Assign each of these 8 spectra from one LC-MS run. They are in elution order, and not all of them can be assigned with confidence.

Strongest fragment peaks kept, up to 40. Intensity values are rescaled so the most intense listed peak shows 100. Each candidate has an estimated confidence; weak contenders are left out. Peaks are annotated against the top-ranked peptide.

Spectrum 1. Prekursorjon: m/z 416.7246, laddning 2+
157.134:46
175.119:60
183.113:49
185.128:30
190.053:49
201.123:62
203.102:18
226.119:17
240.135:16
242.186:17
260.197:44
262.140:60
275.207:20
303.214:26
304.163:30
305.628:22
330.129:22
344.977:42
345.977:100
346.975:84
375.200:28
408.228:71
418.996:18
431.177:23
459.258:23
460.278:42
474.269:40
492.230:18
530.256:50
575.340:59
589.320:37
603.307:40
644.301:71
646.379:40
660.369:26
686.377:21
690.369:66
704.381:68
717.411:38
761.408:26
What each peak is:
b3-H2O+ 226.119
y2-H2O+ 242.186
y2+ 260.197
y4+ 460.278
y5+ 589.320
y6+ 690.369
y7+ 761.408
Peptide call: AATEAELK - highly likely
Calculated monoisotopic mass: 831.4338 Da; Explained intensity: 15%; Observed mass: 831.435 Da; Specificity: one end was not made by the enzyme

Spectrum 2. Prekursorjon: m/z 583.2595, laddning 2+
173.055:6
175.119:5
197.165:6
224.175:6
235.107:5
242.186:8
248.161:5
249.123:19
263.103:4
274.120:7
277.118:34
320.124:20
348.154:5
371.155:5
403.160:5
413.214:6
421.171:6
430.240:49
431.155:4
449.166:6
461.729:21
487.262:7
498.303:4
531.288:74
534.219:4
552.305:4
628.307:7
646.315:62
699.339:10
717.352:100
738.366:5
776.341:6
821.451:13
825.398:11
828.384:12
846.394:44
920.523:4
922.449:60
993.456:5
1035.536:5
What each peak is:
b2+ 173.055
y1+ 175.119
internal DF-CO 235.107
internal FE-CO 249.123
internal DF 263.103
internal FE 277.118
b3+ 320.124
internal FEA 348.154
y4-NH3+ 413.214
a4+ 421.171
y4+ 430.240
b4-H2O+ 431.155
b4+ 449.166
y5+ 531.288
y6-H2O+ 628.307
y6+ 646.315
y7-H2O+ 699.339
y7+ 717.352
y8-H2O+ 828.384
y8+ 846.394
y9+ 993.456
Peptide call: GDFEADTPTGR - almost certain
Calculated monoisotopic mass: 1164.5047 Da; Explained intensity: 72%; Observed mass: 1164.504 Da; Specificity: one end was not made by the enzyme

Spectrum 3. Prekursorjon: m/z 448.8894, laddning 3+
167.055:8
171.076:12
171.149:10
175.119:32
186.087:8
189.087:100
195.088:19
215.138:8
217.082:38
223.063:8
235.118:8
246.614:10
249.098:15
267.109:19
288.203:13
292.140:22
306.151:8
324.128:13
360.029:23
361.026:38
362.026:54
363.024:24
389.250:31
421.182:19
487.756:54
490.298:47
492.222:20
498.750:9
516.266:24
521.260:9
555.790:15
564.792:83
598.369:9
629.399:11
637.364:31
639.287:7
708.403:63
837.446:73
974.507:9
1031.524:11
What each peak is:
y1+ 175.119
a2+ 189.087
internal GH 195.088
internal TL 215.138
b2+ 217.082
internal HE-H2O 249.098
internal HE 267.109
y2+ 288.203
internal PGH 292.140
internal GHE 324.128
y3+ 389.250
internal PGHE 421.182
y8++ 487.756
y4+ 490.298
internal PGHEA 492.222
y9++ 516.266
y10-H2O++ 555.790
y10++ 564.792
y5+ 637.364
internal PGHEAF 639.287
y6+ 708.403
y7+ 837.446
y8+ 974.507
y9+ 1031.524
Peptide call: DTPGHEAFTTLR - almost certain
Calculated monoisotopic mass: 1343.6470 Da; Explained intensity: 75%; Observed mass: 1343.646 Da; Specificity: one end was not made by the enzyme

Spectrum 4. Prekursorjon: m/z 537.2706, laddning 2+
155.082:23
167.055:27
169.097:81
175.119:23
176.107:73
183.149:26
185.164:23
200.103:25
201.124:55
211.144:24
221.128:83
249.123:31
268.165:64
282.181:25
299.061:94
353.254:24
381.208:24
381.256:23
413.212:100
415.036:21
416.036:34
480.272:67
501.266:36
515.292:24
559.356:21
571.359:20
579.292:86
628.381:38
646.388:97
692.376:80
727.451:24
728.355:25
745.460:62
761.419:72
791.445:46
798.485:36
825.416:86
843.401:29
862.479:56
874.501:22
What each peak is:
a2+ 221.128
b2+ 249.123
y7++ 413.212
y6+ 728.355
y7-CH4SO+ 761.419
y7+ 825.416
Peptide call: FTPTM[+15.9949]LGYK - less likely
Observed mass: 1072.527 Da

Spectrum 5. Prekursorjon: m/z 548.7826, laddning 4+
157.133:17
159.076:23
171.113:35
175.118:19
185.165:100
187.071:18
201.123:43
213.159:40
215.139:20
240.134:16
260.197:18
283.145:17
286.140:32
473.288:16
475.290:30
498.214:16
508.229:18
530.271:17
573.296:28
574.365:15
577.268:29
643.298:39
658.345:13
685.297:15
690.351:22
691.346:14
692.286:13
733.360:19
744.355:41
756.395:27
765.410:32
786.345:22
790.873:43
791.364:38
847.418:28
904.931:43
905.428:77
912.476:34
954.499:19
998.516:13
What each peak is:
a2+ 185.165
b2+ 213.159
y2+ 260.197
internal AVD 286.140
y12++ 733.360
y13++ 790.873
y14++ 847.418
y15++ 904.931
y15++ iso1 905.428
b9+ 912.476
Peptide call: VIAVDIDEGADREHFTYLK as its M+1 isotope - highly likely
Calculated monoisotopic mass: 2190.0957 Da; Explained intensity: 39%; Observed mass: 2191.101 Da (M+1 peak)

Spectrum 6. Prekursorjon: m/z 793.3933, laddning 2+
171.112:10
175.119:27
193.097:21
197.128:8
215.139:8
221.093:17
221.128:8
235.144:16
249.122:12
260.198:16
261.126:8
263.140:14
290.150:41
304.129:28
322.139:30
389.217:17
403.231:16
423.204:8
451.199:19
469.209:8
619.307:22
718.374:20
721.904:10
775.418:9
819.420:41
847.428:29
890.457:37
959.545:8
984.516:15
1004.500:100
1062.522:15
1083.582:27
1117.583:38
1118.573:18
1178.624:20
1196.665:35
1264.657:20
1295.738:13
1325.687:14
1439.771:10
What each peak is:
y1+ 175.119
a2+ 193.097
b2+ 221.093
internal TF-CO 221.128
internal TF 249.122
y2+ 290.150
b3-H2O+ 304.129
b3+ 322.139
y3+ 403.231
b4-H2O+ 451.199
b4+ 469.209
y5+ 619.307
y6+ 718.374
y7+ 819.420
y8+ 890.457
y9+ 1004.500
y10+ 1117.583
y11+ 1264.657
Peptide call: GYTFINATVTDIDR - almost certain
Calculated monoisotopic mass: 1584.7784 Da; Explained intensity: 61%; Observed mass: 1584.772 Da; Specificity: one end was not made by the enzyme

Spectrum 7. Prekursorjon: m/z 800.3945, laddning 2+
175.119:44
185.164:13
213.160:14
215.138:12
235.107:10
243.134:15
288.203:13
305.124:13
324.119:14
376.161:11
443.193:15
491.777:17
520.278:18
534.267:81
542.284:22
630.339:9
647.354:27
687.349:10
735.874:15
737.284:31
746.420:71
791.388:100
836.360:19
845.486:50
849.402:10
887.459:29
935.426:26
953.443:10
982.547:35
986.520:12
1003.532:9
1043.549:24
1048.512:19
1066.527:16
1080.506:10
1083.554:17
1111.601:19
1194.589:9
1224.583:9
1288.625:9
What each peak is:
y1+ 175.119
internal VI-CO 185.164
internal VI 213.160
b3-H2O+ 324.119
y8++ 491.777
y4+ 534.267
y5+ 647.354
y11++ 687.349
y12++ 735.874
b6-H2O+ 737.284
y6+ 746.420
precursor-H2O++ 791.388
b7-H2O+ 836.360
y7+ 845.486
b8-H2O+ 935.426
b8+ 953.443
y8+ 982.547
b9-H2O+ 1048.512
b9+ 1066.527
y9+ 1111.601
Peptide call: EPDFEHVVIPFDR - almost certain
Calculated monoisotopic mass: 1598.7729 Da; Explained intensity: 70%; Observed mass: 1598.774 Da; Specificity: one end was not made by the enzyme

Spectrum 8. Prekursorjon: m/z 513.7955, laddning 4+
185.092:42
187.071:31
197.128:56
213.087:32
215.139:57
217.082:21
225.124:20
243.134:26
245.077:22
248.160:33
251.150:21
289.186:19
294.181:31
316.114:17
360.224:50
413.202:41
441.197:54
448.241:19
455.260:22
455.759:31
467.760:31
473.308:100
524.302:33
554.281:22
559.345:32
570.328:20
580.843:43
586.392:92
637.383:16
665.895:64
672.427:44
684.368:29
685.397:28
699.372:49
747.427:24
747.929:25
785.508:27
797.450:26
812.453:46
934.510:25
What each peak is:
y2+ 294.181
y7++ 455.260
y7++ iso1 455.759
y4+ 570.328
y11++ 684.368
y5+ 699.372
y13++ 797.450
y6+ 812.453
Peptide call: LSRVIITIEDPIEYLFK as its M+3 isotope - more likely than not
Observed mass: 2051.153 Da (M+3 peak)

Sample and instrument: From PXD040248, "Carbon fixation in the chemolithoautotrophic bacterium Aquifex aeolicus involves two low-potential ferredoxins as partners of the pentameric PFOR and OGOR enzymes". Sample: Aquifex aeolicus. Conditions of this sample: strain: VF5; material: cells; medium: SME mineral medium with thiosulfate under H2/CO2; time: late exponential phase; extract: total protein extract (5% SDS), S-Trap digestion. Protein cleavage by trypsin. MS/MS on Q Exactive, fragmentation by HCD.